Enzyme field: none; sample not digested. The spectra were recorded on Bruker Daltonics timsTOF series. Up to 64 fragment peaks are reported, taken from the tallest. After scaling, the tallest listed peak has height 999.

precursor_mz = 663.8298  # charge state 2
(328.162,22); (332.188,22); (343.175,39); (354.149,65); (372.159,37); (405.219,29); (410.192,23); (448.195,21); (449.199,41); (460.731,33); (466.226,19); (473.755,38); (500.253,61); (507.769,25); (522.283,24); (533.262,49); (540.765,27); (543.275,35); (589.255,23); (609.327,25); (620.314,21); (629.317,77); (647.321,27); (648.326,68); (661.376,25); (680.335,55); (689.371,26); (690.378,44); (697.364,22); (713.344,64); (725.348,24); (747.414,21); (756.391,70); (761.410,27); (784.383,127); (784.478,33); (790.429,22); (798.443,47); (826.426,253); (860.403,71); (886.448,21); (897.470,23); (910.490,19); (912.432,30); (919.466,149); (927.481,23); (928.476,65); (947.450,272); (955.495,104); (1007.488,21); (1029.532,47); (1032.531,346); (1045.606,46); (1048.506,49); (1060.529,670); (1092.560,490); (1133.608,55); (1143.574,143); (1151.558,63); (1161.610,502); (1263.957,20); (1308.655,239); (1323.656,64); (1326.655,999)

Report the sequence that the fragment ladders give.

Precursor neutral mass is 1325.645 Da (m/z 663.8298, charge state 2+).

The y ions, taken from the C-terminus, build up from water plus a proton (19.018):
y ion 543.275: +524.257 = a gap (residues unknown)
y ion 680.335: +137.060 = H
y ion 955.495: +275.160 = a gap (could be F + K, in either order)
y ion 1092.560: +137.065 = H
End of the y ladder to MH+: 234.09 = a gap (could be A + Y, or F + S, or H + P, in either order)

The b series goes from the N-terminus, and its starting value is a proton (1.007):
b ion 372.159: +371.152 = a gap (residues unknown)
b ion 500.253: +128.094 = K
b ion 647.321: +147.068 = F
b ion 784.383: +137.062 = H
b ion 947.450: +163.067 = Y
b ion 1060.529: +113.079 = L/I
Delta mass, final b ion to full peptide (MH+ minus water): 248.11 = a gap (could be F + T, in either order)

Putting the steps together: [234.09]HKFHYL[248.11]. This is not a full sequence. L = Leu or Ile.

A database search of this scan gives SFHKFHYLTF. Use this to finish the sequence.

234.09 = SF (calculated 234.100)
248.11 = TF (calculated 248.116)
Its calculated mass is 1325.656 Da, and the precursor gives 1325.645.

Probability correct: 99%
Labelled peaks: y4+ at 543.275 | y5+ at 680.335 | y7+ at 955.495 | y8+ at 1092.560 | y9++ at 620.314 | b3+ at 372.159 | b4+ at 500.253 | b5+ at 647.321 | b6+ at 784.383 | b7+ at 947.450 | b8+ at 1060.529 | b3-H2O+ at 354.149 | b5-H2O+ at 629.317 | b9-H2O+ at 1143.574 | a6+ at 756.391 | a8+ at 1032.531 | prec+ at 1326.655 | internal FHY at 448.195